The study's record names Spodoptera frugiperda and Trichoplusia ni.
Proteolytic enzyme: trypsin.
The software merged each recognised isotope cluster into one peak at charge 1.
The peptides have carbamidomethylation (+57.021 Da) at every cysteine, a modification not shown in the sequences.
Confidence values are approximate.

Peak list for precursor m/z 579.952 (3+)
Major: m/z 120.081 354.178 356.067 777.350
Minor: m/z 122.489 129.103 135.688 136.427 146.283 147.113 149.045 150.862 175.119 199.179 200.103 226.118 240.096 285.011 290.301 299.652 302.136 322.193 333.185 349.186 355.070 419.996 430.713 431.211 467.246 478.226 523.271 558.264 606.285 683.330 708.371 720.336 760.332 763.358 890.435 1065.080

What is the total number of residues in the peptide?
Its length is 16 residues.

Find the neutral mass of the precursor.
The calculation (m/z − 1.00728) × 3 returns 1736.834 Da.

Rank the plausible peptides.
AQTEAVTFLGNQESSR (prob. 0.99)

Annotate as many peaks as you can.
immonium F = 120.081, y1 = 175.119, b2 = 200.103, int(TEA) = 302.136, y3 = 349.186, y4 = 478.226, y5 = 606.285, b7-H2O = 683.330, y7 = 777.350, y8 = 890.435

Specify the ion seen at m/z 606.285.
m/z 606.285, ion y5, the last 5 residues (QESSR), charge 1+.